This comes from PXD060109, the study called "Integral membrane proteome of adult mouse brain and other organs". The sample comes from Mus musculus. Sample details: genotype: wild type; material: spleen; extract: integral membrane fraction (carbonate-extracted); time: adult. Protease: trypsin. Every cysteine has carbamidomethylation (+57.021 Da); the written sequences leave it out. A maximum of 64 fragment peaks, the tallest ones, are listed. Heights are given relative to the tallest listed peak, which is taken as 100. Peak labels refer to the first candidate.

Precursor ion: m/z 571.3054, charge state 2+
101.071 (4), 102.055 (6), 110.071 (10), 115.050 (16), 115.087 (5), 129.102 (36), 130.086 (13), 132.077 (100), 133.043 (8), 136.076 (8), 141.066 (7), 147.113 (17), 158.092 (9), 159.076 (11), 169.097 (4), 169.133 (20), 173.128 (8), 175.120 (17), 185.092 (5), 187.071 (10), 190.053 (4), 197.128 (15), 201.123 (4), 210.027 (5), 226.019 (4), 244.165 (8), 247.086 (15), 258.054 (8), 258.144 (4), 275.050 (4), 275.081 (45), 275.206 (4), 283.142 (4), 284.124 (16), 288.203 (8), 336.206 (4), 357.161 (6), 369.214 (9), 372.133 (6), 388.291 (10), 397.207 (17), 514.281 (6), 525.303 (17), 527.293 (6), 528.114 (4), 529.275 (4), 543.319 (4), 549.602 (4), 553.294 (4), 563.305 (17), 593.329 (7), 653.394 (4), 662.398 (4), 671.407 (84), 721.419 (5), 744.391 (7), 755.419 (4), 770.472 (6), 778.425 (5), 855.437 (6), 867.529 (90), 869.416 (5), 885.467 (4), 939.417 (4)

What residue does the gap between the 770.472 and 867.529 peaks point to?
It works out to 97.057, which fits proline (P) (residue mass 97.053).

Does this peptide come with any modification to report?
No modification to report.

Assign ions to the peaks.
147.11 y1 +K, 275.21 y2 +K, 388.29 y3 +L, 671.41 y6 +PAD, 336.21 y6²⁺, 770.47 y7 +V, 867.53 y8 +P, 514.28 y9²⁺ +C, 275.08 b2 +NC, 372.13 b3 +P, 129.10 y1-H2O, 130.09 y1-NH3, 653.39 y6-H2O, 258.05 b2-NH3, 247.09 a2, 284.12 int(PAD), 357.16 int(CPV), 397.21 int(PADL), 525.30 int(PADLK), 593.33 int(PVPADL), 133.04 imm C(cam)

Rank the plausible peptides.
- NCPVPADLKK: 99%

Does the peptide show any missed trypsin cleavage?
missed=1; after K9.